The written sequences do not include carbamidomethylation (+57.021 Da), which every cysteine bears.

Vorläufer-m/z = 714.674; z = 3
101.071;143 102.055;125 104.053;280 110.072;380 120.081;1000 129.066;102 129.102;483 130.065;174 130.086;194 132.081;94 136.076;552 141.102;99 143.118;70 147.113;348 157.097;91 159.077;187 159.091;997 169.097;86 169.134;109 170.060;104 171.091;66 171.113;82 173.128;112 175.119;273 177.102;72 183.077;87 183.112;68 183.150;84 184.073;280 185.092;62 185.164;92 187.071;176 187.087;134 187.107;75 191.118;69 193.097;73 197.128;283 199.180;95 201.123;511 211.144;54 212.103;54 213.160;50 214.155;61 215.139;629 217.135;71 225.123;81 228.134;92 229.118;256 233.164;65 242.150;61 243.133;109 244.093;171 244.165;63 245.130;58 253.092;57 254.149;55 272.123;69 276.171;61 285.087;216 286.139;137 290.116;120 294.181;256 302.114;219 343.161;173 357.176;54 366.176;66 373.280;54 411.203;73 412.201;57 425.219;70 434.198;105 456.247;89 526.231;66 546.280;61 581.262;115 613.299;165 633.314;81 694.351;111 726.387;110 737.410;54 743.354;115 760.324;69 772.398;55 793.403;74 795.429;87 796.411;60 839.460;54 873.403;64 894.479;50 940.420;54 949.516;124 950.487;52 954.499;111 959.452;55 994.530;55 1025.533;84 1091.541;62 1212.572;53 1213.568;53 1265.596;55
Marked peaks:
m/z 147.113: y1 +K
m/z 294.181: y2 +F
m/z 425.219: y3 +M
m/z 613.299: y5 +ST
m/z 726.387: y6 +I
m/z 839.460: y7 +I
m/z 954.499: y8 +D
m/z 1091.541: y9 +H
m/z 546.280: y9²⁺
m/z 1265.596: y11 +SS
m/z 633.314: y11²⁺
m/z 743.354: y13²⁺ +GY
m/z 243.133: b2 +EL
m/z 129.102: y1-H2O
m/z 130.086: y1-NH3
m/z 276.171: y2-H2O
m/z 225.123: b2-H2O
m/z 411.203: b3-H2O
m/z 526.231: b4-H2O
m/z 102.055: a1
m/z 215.139: a2
m/z 143.118: int. LG-CO
m/z 171.113: int. LG
m/z 173.128: int. IS-CO
m/z 183.112: int. IS-H2O
m/z 201.123: int. IS
m/z 229.118: int. DL
m/z 253.092: int. HD
m/z 286.139: int. DLG
m/z 302.114: int. WD
m/z 366.176: int. HDI
m/z 104.053: imm. M
m/z 110.072: imm. H
m/z 120.081: imm. F
m/z 136.076: imm. Y
m/z 159.091: imm. W
Sequence: ELWDLGYSSHDIISTMFK
Chance of being right: 99%
Calculated mass: 2141.0139 Da
Intensity explained: 57%
Backbone bonds with an ion: 11 of 17
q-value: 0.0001
From protein: Replication factor C subunit 4 (NCU10467, A7UWD6)
Location: 281-298
Protein's organism: Neurospora crassa

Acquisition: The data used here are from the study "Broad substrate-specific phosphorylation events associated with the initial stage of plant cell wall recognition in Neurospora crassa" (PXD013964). The sample material stems from Neurospora crassa. The sample: strain: FGSC 2489; genotype: wild type; medium: Vogel's salts, pre-grown on 2% sucrose; treatment: glucomannodextrins; dose: 2 mM; time: 2 minute. Proteins were digested with trypsin. Acquired on Q Exactive.